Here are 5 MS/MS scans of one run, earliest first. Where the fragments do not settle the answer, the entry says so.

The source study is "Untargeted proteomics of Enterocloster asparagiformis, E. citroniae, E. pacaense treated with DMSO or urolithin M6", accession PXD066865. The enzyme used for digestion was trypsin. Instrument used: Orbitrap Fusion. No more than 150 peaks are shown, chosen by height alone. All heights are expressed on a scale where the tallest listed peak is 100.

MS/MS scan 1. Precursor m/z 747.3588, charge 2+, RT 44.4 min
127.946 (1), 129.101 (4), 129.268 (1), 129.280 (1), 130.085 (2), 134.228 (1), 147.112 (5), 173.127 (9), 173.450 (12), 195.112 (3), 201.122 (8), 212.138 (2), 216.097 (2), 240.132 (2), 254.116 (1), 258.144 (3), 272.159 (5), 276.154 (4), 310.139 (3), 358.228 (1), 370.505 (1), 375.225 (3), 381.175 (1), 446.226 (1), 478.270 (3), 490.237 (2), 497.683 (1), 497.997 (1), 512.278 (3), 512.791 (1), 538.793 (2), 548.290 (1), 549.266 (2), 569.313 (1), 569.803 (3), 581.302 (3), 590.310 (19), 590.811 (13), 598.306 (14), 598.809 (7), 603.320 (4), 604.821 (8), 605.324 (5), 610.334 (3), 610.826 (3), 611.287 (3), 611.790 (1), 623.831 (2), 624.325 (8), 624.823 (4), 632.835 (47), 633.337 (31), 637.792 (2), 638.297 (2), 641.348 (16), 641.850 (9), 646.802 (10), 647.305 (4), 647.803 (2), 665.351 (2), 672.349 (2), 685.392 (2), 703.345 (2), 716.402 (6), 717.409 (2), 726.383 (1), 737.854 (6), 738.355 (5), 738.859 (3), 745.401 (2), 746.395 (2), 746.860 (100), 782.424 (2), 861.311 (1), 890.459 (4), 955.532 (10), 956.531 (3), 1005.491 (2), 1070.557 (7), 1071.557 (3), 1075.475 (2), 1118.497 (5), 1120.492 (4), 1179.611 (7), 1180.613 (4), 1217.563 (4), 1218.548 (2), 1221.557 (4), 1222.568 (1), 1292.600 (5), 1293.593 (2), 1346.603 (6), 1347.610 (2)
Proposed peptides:
1. SLATDDTREEVEK at M+1 | firm, 99%
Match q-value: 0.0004; Observed mass: 1492.703 Da (M+1 peak)
Peaks accounted for: 129.101 -> y1-H2O, 130.085 -> y1-NH3, 147.112 -> y1, 173.127 -> a2, 201.122 -> b2, 258.144 -> y2-H2O, 272.159 -> b3, 276.154 -> y2, 375.225 -> y3, 611.287 -> y10^2, 611.790 -> y10^2 M+1, 637.792 -> y11-H2O^2, 638.297 -> y11-NH3^2, 646.802 -> y11^2, 647.305 -> y11^2 M+1, 647.803 -> y11^2 M+2, 703.345 -> y12^2, 737.854 -> precursor-H2O^2, 738.355 -> precursor-H2O^2 M+1, 738.859 -> precursor-H2O^2 M+2, 746.860 -> precursor^2, 890.459 -> y7, 1005.491 -> y8, 1118.497 -> b10, 1120.492 -> y9, 1217.563 -> b11, 1221.557 -> y10, 1222.568 -> y10 M+1, 1292.600 -> y11, 1293.593 -> y11 M+1, 1346.603 -> b12, 1347.610 -> b12 M+1

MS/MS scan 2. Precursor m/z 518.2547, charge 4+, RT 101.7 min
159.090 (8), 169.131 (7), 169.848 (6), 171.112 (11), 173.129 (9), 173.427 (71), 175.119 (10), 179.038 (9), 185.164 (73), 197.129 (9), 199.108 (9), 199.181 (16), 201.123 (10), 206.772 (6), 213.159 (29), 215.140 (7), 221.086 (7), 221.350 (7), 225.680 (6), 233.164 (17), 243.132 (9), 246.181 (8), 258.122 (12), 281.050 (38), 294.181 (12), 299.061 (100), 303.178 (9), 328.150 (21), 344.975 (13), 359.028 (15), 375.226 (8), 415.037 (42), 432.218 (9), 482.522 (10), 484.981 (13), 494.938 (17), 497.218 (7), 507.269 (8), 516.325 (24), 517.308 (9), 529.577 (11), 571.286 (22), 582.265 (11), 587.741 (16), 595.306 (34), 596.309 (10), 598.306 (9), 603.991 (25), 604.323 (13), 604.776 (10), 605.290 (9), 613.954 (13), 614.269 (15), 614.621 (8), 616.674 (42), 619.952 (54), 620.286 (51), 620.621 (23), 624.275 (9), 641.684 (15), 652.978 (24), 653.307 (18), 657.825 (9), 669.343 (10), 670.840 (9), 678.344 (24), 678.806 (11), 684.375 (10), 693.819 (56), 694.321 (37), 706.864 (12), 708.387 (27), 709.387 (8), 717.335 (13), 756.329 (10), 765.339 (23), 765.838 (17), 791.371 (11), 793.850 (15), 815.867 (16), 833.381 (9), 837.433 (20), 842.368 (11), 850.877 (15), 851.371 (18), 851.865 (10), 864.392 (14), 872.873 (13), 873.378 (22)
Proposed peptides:
1. IVINTPSSHGGIGDLYNFK with a calcium ion in place of two protons (+37.947 Da); the site is not settled | tentative, 40%
2. none of these | tentative, 60%
Observed mass: 2068.990 Da
Peaks accounted for: 185.164 -> a2, 213.159 -> b2, 294.181 -> y2, 571.286 -> y4, 582.265 -> y16^3, 619.952 -> y17^3, 620.286 -> y17^3 M+1, 620.621 -> y17^3 M+2, 652.978 -> y18^3, 653.307 -> y18^3 M+1, 684.375 -> y5, 693.819 -> b14^2, 694.321 -> b14^2 M+1, 708.387 -> b7-NH3, 709.387 -> b7-NH3 M+1, 756.329 -> y14-H2O^2, 765.339 -> y14^2, 765.838 -> y14^2 M+1, 815.867 -> y15^2, 872.873 -> y16^2, 873.378 -> y16^2 M+1

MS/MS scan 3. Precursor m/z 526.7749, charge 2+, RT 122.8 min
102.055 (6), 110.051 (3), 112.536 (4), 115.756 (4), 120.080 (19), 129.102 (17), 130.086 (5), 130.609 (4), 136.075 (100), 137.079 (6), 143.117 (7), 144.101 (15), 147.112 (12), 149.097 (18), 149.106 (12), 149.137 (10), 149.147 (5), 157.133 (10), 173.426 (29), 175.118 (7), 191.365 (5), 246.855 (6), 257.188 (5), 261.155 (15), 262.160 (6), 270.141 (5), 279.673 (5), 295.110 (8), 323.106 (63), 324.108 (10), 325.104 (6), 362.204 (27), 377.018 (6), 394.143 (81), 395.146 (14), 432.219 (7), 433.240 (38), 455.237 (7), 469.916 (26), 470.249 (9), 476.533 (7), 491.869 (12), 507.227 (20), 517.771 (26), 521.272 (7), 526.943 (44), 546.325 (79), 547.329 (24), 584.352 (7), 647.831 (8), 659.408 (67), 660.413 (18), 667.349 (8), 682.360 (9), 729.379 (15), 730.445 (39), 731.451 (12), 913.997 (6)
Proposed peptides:
1. [+27.9949]-MYAIIATGGK | fair, 80%
2. none of these | speculative, 20%
Observed mass: 1051.535 Da
Peaks accounted for: 129.102 -> y1-H2O, 130.086 -> y1-NH3, 136.075 -> immonium Y, 137.079 -> immonium Y M+1, 147.112 -> y1, 261.155 -> y3, 262.160 -> y3 M+1, 295.110 -> a2, 323.106 -> b2, 324.108 -> b2 M+1, 362.204 -> y4, 394.143 -> b3, 395.146 -> b3 M+1, 433.240 -> y5, 507.227 -> b4, 517.771 -> precursor-H2O^2, 546.325 -> y6, 547.329 -> y6 M+1, 659.408 -> y7, 660.413 -> y7 M+1, 730.445 -> y8, 731.451 -> y8 M+1

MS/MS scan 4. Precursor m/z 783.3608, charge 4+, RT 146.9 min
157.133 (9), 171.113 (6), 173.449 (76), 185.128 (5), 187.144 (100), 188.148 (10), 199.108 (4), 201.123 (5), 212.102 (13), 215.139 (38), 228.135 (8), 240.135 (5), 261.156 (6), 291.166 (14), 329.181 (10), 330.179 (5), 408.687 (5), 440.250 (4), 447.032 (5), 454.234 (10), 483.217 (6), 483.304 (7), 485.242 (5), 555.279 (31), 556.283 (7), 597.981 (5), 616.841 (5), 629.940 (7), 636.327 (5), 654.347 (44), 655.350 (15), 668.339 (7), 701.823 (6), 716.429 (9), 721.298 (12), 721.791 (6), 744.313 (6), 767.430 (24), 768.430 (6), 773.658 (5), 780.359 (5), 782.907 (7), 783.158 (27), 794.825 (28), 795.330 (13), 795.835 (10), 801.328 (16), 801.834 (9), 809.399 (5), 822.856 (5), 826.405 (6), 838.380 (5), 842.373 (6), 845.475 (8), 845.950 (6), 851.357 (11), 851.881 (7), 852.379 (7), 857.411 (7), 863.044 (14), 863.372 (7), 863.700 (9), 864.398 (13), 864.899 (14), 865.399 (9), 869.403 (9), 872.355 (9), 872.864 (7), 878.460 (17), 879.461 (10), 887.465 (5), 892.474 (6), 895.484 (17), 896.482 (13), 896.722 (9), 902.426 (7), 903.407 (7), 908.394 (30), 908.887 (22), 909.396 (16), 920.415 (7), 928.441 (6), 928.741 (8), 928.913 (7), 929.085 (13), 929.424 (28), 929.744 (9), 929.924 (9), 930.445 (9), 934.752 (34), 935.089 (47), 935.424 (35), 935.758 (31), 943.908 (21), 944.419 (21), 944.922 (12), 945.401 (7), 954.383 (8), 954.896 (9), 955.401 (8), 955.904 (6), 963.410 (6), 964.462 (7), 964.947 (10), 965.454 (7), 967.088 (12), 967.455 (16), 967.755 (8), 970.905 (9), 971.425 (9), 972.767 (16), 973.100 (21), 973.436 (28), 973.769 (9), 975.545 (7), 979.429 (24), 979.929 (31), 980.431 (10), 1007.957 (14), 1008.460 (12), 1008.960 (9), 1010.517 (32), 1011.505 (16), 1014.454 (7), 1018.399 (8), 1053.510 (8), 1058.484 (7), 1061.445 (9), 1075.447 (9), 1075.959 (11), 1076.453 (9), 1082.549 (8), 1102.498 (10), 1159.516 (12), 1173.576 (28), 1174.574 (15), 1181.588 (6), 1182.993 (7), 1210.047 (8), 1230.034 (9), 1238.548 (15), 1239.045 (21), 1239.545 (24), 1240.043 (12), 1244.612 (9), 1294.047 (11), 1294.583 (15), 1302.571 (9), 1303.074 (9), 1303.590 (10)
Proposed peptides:
1. TLNPTQGTDSTSAEFINAAYDQLVTYGSK with a potassium ion in place of a proton (+37.956 Da) (unlocalised) | good, 90%
Observed mass: 3129.414 Da
Peaks accounted for: 187.144 -> a2, 188.148 -> a2 M+1, 215.139 -> b2, 291.166 -> y3, 329.181 -> b3, 454.234 -> y4, 555.279 -> y5, 556.283 -> y5 M+1, 636.327 -> y6-H2O, 654.347 -> y6, 655.350 -> y6 M+1, 767.430 -> y7, 768.430 -> y7 M+1, 878.460 -> y8-NH3, 879.461 -> y8-NH3 M+1, 895.484 -> y8, 896.482 -> y8 M+1, 920.415 -> y16-NH3^2, 928.441 -> b9, 928.913 -> y16^2, 964.462 -> y17^2, 1007.957 -> y18^2, 1008.460 -> y18^2 M+1, 1008.960 -> y18^2 M+2, 1010.517 -> y9, 1058.484 -> y19^2, 1159.516 -> y21^2, 1173.576 -> y10, 1174.574 -> y10 M+1, 1210.047 -> y22^2, 1230.034 -> y23-NH3^2, 1238.548 -> y23^2, 1239.045 -> y23^2 M+1, 1239.545 -> y23^2 M+2, 1240.043 -> y23^2 M+3, 1244.612 -> y11, 1294.047 -> y24-NH3^2, 1302.571 -> y24^2, 1303.074 -> y24^2 M+1

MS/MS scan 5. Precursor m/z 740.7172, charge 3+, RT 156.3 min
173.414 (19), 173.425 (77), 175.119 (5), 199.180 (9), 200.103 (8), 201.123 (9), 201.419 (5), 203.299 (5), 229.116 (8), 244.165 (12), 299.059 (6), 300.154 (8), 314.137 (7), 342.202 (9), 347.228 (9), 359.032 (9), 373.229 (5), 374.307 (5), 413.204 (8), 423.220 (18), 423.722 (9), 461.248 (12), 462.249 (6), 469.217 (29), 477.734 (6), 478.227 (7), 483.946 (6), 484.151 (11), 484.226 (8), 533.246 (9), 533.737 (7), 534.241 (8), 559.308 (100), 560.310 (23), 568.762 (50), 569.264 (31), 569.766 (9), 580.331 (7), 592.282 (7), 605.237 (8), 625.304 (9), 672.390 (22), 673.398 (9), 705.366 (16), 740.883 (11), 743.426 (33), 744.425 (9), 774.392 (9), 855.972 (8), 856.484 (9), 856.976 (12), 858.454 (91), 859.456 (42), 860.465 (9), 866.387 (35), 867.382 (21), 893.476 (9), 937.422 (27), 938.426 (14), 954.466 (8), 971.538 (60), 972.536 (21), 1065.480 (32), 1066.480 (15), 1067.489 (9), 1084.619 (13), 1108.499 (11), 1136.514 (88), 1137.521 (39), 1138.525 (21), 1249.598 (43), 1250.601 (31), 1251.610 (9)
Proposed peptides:
1. [+27.9949]-LYRPFC[+58.0055]AQALIDAIPDTVK | speculative, 30%
2. none of these | fair, 70%
Observed mass: 2219.130 Da
Peaks accounted for: 200.103 -> int(AQ), 201.123 -> int(TV), 229.116 -> int(ID), 300.154 -> int(IDA), 342.202 -> int(LID), 347.228 -> y3, 413.204 -> int(PDTV), 461.248 -> b3, 462.249 -> b3 M+1, 469.217 -> b7^2, 533.246 -> b8^2, 559.308 -> y5, 560.310 -> y5 M+1, 568.762 -> b9^2, 569.264 -> b9^2 M+1, 569.766 -> b9^2 M+2, 605.237 -> int(PFC[+58.0055]AQ), 625.304 -> b10^2, 672.390 -> y6, 673.398 -> y6 M+1, 705.366 -> b5, 743.426 -> y7, 744.425 -> y7 M+1, 858.454 -> y8, 859.456 -> y8 M+1, 860.465 -> y8 M+2, 866.387 -> b6, 937.422 -> b7, 938.426 -> b7 M+1, 971.538 -> y9, 972.536 -> y9 M+1, 1065.480 -> b8, 1066.480 -> b8 M+1, 1067.489 -> b8 M+2, 1084.619 -> y10, 1136.514 -> b9, 1137.521 -> b9 M+1, 1138.525 -> b9 M+2, 1249.598 -> b10, 1250.601 -> b10 M+1, 1251.610 -> b10 M+2